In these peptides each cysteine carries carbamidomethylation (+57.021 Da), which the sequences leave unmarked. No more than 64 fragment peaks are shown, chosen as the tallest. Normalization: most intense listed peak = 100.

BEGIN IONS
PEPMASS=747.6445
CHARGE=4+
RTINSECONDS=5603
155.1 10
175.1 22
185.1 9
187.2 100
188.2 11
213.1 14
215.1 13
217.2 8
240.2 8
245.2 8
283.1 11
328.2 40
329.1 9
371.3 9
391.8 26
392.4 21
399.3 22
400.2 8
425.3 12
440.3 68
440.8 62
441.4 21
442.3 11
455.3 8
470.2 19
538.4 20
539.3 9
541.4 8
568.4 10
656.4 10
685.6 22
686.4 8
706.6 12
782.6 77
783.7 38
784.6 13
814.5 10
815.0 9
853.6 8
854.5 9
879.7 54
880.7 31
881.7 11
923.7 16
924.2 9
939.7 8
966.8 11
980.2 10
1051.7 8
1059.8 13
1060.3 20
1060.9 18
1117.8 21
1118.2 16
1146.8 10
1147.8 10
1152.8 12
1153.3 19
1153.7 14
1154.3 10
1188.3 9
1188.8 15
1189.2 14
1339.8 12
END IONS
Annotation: a2 187.2, y6 782.6, y7²⁺ 440.3, y7 879.7, y6 13C 783.7, y7 13C 880.7, y1 175.1, y5 685.6, y4 538.4, b2 215.1, y18²⁺ 1059.8, y3 425.3, y10 1146.8, y21²⁺ 1188.3, y4 13C 539.3, y5 13C 686.4
Best match: TLPDDAAADCLFLRPGQPGLPPFLLHR
Estimated probability: 0.90
Modified residues: only the fixed ones; Calculated monoisotopic mass: 2986.5487 Da; Matched intensity: 43%; Backbone bonds with an ion: 10 of 26; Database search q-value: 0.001; Cleavage: one end was not made by the enzyme; Order taken from the database: T1-L2, P3-A6, A7-D9, C10-Q17, P18-L20, L25-H26

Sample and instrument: Digestion protease: trypsin. Acquired with HCD fragmentation. Fragment m/z values are accurate only to about 0.5.